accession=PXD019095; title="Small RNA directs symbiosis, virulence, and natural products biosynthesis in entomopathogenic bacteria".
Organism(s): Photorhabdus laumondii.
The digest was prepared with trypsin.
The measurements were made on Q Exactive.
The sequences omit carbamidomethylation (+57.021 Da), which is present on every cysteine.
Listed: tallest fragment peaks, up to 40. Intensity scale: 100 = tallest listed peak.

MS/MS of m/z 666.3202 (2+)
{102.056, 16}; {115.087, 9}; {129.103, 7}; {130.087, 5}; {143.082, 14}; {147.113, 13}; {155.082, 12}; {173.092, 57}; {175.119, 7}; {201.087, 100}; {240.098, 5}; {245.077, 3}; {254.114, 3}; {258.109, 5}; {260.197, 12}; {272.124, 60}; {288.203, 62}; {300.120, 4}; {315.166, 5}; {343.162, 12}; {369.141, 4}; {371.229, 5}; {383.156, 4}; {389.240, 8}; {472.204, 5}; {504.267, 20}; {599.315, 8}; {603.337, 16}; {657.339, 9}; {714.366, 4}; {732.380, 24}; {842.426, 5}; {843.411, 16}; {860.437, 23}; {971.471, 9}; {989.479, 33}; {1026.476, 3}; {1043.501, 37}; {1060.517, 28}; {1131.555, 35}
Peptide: AEAAEQEVDELK
Posterior probability: 99%
Modified residues: none; Error: +0.5 ppm; Share of listed intensity explained: 79%; Bonds covered: 10 of 11; Protein match: Chromosome partition protein MukB (mukB, Q7N6B7); Residues: 385-396; Precursor neutral mass: 1330.626 Da
Assignments:
{102.056, 16} imm. E; {115.087, 9} int(AA-CO); {129.103, 7} y1-H2O; {130.087, 5} y1-NH3; {143.082, 14} int(AA); {147.113, 13} y1; {155.082, 12} ?; {173.092, 57} a2; {175.119, 7} ?; {201.087, 100} b2; {240.098, 5} int(EQ-H2O); {245.077, 3} int(DE); {254.114, 3} b3-H2O; {258.109, 5} int(EQ); {260.197, 12} y2; {272.124, 60} b3; {288.203, 62} ?; {300.120, 4} ?; {315.166, 5} a4; {343.162, 12} b4; {369.141, 4} ?; {371.229, 5} y3-H2O; {383.156, 4} ?; {389.240, 8} y3; {472.204, 5} b5; {504.267, 20} y4; {599.315, 8} ?; {603.337, 16} y5; {657.339, 9} ?; {714.366, 4} y6-H2O; {732.380, 24} y6; {842.426, 5} y7-H2O; {843.411, 16} y7-NH3; {860.437, 23} y7; {971.471, 9} y8-H2O; {989.479, 33} y8; {1026.476, 3} ?; {1043.501, 37} ?; {1060.517, 28} y9; {1131.555, 35} y10